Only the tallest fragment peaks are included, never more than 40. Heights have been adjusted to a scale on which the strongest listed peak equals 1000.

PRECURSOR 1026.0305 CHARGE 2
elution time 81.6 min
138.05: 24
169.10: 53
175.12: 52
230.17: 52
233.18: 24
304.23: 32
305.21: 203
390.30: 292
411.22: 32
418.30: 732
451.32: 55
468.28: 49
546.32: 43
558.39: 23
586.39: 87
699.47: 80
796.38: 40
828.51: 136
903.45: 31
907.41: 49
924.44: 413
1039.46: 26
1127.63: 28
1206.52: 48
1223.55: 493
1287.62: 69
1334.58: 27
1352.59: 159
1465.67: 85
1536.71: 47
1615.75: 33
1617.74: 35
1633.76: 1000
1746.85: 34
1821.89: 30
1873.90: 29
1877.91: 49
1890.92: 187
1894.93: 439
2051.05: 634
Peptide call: [TMTpro]-LPAIEPSDQGQYLC[Carbamidomethyl]R [0.99]
Modified residues: a TMTpro tag on the N-terminus and carbamidomethylation on C14; Matched intensity: 80%; Backbone bonds with an ion: 9 of 14; From protein: Heparan sulfate proteoglycan 2 (Hspg2, F1LTJ5); Protein's organism: Rattus norvegicus; Order not fixed by the main ion series: P6-S7, G10-C14
Annotated peaks: 169.10 int PA, 175.12 y1, 305.21 whole tag, 390.30 a1, 411.22 int PAIE, 418.30 b1, 558.39 a3, 586.39 b3, 699.47 b4, 796.38 y6, 828.51 b5, 907.41 y7-NH3, 924.44 y7, 1039.46 y8, 1127.63 b8, 1206.52 y10-NH3, 1223.55 y10, 1334.58 y11-H2O, 1352.59 y11, 1465.67 y12, 1536.71 y13, 1615.75 y14-H2O, 1633.76 y14, 2051.05 prec

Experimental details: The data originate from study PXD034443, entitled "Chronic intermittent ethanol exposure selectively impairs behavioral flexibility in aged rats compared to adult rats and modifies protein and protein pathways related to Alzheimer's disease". This one is from Rattus norvegicus. Conditions of this sample: material: hippocampus; time: young adult (8 weeks old at start); tmt mix: ethanol gavage and water gavage rats; fraction: 1. Digestion enzyme: trypsin. Source instrument: Q Exactive HF.